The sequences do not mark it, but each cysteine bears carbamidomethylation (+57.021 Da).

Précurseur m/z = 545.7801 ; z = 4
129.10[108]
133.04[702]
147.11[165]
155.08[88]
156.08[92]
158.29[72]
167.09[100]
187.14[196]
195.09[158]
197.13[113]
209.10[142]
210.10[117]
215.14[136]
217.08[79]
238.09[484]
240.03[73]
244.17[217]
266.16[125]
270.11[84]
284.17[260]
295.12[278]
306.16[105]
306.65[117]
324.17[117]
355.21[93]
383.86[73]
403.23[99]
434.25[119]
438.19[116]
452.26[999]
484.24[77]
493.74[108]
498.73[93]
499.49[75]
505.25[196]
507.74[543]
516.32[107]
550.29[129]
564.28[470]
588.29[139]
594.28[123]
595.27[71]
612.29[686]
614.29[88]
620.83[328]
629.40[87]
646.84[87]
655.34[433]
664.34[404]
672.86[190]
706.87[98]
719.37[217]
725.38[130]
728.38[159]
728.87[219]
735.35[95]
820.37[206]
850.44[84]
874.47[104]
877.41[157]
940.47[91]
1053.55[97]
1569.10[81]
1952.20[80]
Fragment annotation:
ion	m/z
y1-H2O	129.10
immonium C(cam)	133.04
y1	147.11
GP internal	155.08
HG-CO internal	167.09
LT-CO internal	187.14
HG internal	195.09
LT-H2O internal	197.13
AH internal	209.10
a2	210.10
LT internal	215.14
b2	238.09
y2-H2O	266.16
y2	284.17
b3	295.12
PAH internal	306.16
y5++	306.65
y3	355.21
y4-H2O	434.25
y4	452.26
b10-H2O++	498.73
b5	505.25
b10++	507.74
b11++	564.28
b6-H2O	588.29
y5-NH3	595.27
y5	612.29
b12++	620.83
b13-H2O++	655.34
b13++	664.34
b14-H2O++	719.37
y6	725.38
b14++	728.38
b14++ isotope	728.87
b7	735.35
b9	877.41
y8	940.47
y9	1053.55
Peptide: [Carbamyl]-GHGPLTEAAHLLSQICPAHK
Probability correct: 0.85
Mods: carbamylation on the N-terminus
Elemental formula: C94H150N30O28S
Calculated mass: 2179.0957 Da
Mass error: -2.0 ppm
Explained intensity: 77%
Backbone bonds with an ion: 15 of 19
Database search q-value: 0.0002
Organism: Trichoplusia ni
Order not shown by the fragments: G1-H2, P4-L5, T6-E7

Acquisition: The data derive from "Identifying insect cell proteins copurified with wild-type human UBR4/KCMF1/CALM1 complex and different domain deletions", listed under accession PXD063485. Organism(s): Trichoplusia ni. The sample: strain: High Five cells; material: purified recombinant human UBR4/KCMF1/CALM1 complex with copurified insect proteins; extract: HisTrap affinity and size-exclusion purification. Digested with trypsin. Run on Orbitrap Exploris 480, fragmented with HCD.